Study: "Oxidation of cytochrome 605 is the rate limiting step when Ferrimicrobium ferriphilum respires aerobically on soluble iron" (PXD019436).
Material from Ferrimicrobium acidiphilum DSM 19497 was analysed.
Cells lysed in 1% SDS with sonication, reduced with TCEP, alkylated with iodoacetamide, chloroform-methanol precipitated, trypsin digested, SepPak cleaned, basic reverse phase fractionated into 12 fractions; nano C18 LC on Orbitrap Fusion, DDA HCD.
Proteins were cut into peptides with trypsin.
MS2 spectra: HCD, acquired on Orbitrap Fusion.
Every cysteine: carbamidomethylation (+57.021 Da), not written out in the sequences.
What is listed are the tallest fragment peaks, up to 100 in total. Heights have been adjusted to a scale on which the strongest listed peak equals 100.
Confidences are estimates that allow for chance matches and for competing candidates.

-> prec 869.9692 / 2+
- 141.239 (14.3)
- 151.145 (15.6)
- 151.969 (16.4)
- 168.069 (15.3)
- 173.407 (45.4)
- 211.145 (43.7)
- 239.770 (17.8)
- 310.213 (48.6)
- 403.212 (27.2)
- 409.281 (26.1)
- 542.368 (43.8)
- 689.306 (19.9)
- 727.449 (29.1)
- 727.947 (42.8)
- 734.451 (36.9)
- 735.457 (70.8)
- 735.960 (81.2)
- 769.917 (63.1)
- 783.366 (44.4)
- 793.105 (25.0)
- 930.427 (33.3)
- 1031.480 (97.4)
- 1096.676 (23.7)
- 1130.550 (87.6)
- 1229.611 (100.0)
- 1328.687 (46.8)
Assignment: SLPLVVVTFDQHPMR
Probability correct: 0.99
Formula: C79H127N21O21S; Calculated monoisotopic mass: 1737.9236 Da; Share of listed intensity explained: 55%; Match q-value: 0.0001; Protein: Riboflavin biosynthesis protein (ribF, A0A0D8FWS2); Residues: 46-60; Organism: Ferrimicrobium acidiphilum; Observed mass: 1737.924 Da
Fragment ions:
- 211.145: LP internal
- 310.213: PLV internal
- 403.212: y(3)
- 409.281: PLVV internal
- 769.917: y(13)++
- 783.366: y(6)
- 930.427: y(7)
- 1031.480: y(8)
- 1130.550: y(9)
- 1229.611: y(10)
- 1328.687: y(11)